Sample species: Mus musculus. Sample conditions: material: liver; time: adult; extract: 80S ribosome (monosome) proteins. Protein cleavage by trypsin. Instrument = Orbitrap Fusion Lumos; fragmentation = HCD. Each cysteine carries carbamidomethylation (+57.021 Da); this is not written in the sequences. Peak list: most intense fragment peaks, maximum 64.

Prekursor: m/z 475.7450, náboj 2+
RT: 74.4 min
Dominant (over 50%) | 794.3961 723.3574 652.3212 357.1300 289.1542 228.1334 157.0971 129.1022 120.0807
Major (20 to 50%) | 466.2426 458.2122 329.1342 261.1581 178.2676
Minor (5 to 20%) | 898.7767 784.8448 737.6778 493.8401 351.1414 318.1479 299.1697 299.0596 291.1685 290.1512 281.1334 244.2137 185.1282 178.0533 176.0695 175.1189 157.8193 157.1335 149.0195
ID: (carb)-LAAWYQR, 85% or something else, 15%
Modifications: carbamylation on the N-terminus | Mass error: -1.6 ppm | Share of listed intensity explained: 44% | Bond coverage: 5 of 6 | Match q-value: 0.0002 | Protein's organism: Mus musculus | Observed mass: 949.475 Da
Annotation: 175.1189: y1, 466.2426: y3, 652.3212: y4, 723.3574: y5, 794.3961: y6, 157.0971: b1, 228.1334: b2, 299.1697: b3, 318.1479: y4-NH3^2, 129.1022: a1